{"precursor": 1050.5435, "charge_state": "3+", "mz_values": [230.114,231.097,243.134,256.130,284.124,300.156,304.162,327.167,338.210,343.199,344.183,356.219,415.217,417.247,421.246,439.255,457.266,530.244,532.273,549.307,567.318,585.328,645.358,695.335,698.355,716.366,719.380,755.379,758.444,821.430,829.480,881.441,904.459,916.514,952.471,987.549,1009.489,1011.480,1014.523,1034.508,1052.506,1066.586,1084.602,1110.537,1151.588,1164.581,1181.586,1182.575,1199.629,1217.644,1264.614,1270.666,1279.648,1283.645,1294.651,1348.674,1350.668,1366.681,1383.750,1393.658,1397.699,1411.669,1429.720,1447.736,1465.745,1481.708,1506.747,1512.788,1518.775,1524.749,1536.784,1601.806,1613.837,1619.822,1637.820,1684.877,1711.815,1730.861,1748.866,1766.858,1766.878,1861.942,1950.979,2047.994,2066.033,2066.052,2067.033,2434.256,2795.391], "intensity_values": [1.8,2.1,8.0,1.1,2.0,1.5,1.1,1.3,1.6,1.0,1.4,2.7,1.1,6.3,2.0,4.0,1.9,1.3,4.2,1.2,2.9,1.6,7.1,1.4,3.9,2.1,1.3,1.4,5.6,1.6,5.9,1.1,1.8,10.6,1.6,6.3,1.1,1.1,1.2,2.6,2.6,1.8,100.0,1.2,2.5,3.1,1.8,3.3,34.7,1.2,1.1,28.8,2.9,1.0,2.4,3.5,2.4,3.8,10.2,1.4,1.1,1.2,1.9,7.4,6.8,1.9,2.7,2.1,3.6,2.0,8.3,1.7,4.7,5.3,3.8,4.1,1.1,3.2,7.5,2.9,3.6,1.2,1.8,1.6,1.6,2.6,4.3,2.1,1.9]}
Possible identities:
1. ELLTQMGQLHQSVATELADPASAILDIER [confident, 99%]
Formula: C135H225N37O47S
Neutral mass: 3148.609 Da
Assigned peaks:
ion	m/z
int. TQ	230.114
int. TE	231.097
b2	243.134
int. PAS	256.130
int. ADP	284.124
int. LAD	300.156
y2	304.162
int. PASA	327.167
b3-H2O	338.210
int. LTQ	343.199
int. TEL	344.183
b3	356.219
int. ATEL	415.217
y3	417.247
b4-H2O	439.255
b4	457.266
y4	532.273
b5-H2O	567.318
b5	585.328
y5	645.358
b6-H2O	698.355
b6	716.366
b7-H2O	755.379
y6	758.444
y7	829.480
y8	916.514
y9	987.549
b9	1014.523
y10-H2O	1066.586
y10	1084.602
b10	1151.588
y11	1199.629
y23^2	1217.644
y12	1270.666
b11	1279.648
b12-H2O	1348.674
b12	1366.681
y13	1383.750
y26^2	1397.699
b13-H2O	1447.736
b13	1465.745
y14	1512.788
b14-H2O	1518.775
b14	1536.784
y15	1613.837
b15-H2O	1619.822
b15	1637.820
y16	1684.877
b16-H2O	1748.866
b16	1766.878
b17-H2O	1861.942
b19	2066.033
y23	2434.256

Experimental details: The analysed material came from Enterobacter cloacae. Sample conditions: strain: ATCC 23355; material: cell lysate; extract: streptavidin enrichment of click-labelled proteins. Protein digestion was performed with trypsin. MS/MS acquired on Q Exactive Plus. The peak lists were processed by MaxQuant, which moves fragments of known charge to their 1+ m/z.